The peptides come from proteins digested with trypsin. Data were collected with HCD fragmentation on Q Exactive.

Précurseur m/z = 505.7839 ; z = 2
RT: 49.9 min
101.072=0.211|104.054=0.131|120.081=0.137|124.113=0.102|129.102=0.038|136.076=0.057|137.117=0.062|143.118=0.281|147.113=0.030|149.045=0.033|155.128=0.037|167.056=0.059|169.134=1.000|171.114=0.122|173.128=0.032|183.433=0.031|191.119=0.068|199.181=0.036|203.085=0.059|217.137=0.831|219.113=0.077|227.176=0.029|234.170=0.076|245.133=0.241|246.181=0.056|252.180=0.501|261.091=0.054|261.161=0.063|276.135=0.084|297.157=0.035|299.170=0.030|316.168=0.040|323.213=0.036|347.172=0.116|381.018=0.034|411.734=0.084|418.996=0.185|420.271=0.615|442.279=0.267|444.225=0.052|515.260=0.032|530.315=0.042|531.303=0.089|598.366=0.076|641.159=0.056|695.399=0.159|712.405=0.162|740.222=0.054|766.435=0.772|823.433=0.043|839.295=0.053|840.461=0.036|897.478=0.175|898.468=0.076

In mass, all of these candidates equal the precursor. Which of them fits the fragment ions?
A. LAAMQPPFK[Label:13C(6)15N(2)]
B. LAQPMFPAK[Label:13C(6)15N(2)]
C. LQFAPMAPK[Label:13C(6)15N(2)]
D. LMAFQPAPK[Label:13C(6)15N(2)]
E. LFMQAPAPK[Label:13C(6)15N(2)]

D (LMAFQPAPK[Label:13C(6)15N(2)]). Matched b and y ions per candidate: 3 for A, 3 for B, 4 for C, 9 for D and 6 for E.

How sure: 99%
Peak labels: Q immonium 101.07, M immonium 104.05, F immonium 120.08, y1-H2O 137.12, y1 155.13, internal AF-CO 191.12, internal MA 203.09, a2 217.14, internal AF 219.11, y2-H2O 234.17, b2 245.13, y2 252.18, internal FQ 276.14, internal QPA 297.16, b3 316.17, y3 323.21, internal AFQ 347.17, y4 420.27, internal AFQP 444.23, y5-NH3 531.30, y6 695.40, y7 766.44, y8 897.48